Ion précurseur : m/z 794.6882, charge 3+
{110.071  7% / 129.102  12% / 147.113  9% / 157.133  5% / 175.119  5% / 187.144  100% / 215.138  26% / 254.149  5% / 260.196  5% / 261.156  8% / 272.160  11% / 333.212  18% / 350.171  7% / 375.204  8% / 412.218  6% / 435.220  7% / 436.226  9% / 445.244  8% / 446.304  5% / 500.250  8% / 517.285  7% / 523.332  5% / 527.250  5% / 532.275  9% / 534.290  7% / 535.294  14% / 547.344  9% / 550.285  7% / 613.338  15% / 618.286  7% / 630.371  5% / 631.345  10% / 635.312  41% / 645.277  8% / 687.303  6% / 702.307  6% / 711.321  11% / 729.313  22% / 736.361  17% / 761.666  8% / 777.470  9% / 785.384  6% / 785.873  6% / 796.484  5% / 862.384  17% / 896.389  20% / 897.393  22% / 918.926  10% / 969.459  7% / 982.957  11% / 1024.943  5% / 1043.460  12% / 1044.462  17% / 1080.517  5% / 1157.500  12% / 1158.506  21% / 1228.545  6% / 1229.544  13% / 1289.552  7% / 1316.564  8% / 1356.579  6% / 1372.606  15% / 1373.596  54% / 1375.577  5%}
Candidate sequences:
* VPHNFGLC(cam)AAADC(cam)PHADTC(cam)LR (tentative)
Marked peaks:
{110.071  7% (Imm-H) / 129.102  12% (unassigned) / 147.113  9% (unassigned) / 157.133  5% (unassigned) / 175.119  5% (y1) / 187.144  100% (unassigned) / 215.138  26% (unassigned) / 254.149  5% (unassigned) / 260.196  5% (unassigned) / 261.156  8% (unassigned) / 272.160  11% (unassigned) / 333.212  18% (unassigned) / 350.171  7% (unassigned) / 375.204  8% (unassigned) / 412.218  6% (unassigned) / 435.220  7% (unassigned) / 436.226  9% (unassigned) / 445.244  8% (unassigned) / 446.304  5% (unassigned) / 500.250  8% (unassigned) / 517.285  7% (unassigned) / 523.332  5% (unassigned) / 527.250  5% (unassigned) / 532.275  9% (unassigned) / 534.290  7% (unassigned) / 535.294  14% (unassigned) / 547.344  9% (unassigned) / 550.285  7% (unassigned) / 613.338  15% (unassigned) / 618.286  7% (b12-H2O(2+)) / 630.371  5% (unassigned) / 631.345  10% (unassigned) / 635.312  41% (unassigned) / 645.277  8% (unassigned) / 687.303  6% (unassigned) / 702.307  6% (unassigned) / 711.321  11% (unassigned) / 729.313  22% (y13(2+)) / 736.361  17% (unassigned) / 761.666  8% (y20(3+)) / 777.470  9% (unassigned) / 785.384  6% (unassigned) / 785.873  6% (unassigned) / 796.484  5% (unassigned) / 862.384  17% (unassigned) / 896.389  20% (unassigned) / 897.393  22% (unassigned) / 918.926  10% (unassigned) / 969.459  7% (y8) / 982.957  11% (unassigned) / 1024.943  5% (y18(2+)) / 1043.460  12% (unassigned) / 1044.462  17% (unassigned) / 1080.517  5% (unassigned) / 1157.500  12% (unassigned) / 1158.506  21% (unassigned) / 1228.545  6% (unassigned) / 1229.544  13% (unassigned) / 1289.552  7% (unassigned) / 1316.564  8% (unassigned) / 1356.579  6% (unassigned) / 1372.606  15% (unassigned) / 1373.596  54% (unassigned) / 1375.577  5% (unassigned)}
Probable second peptide in the scan: TIGSANFC(cam)TPYNNK (2+, m/z 793.86): 147.113 is y1 | 215.138 is b2 | 261.156 is y2 | 272.160 is b3 | 635.312 is y5 | 736.361 is y6 | 896.389 is y7 | 1043.460 is y8 | 1157.500 is y9 | 1228.545 is y10

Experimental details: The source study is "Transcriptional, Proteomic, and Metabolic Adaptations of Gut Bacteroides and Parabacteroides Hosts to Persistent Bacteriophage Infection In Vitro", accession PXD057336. Peptides were generated by digestion with trypsin. Instrument = Orbitrap Exploris 480; fragmentation = HCD.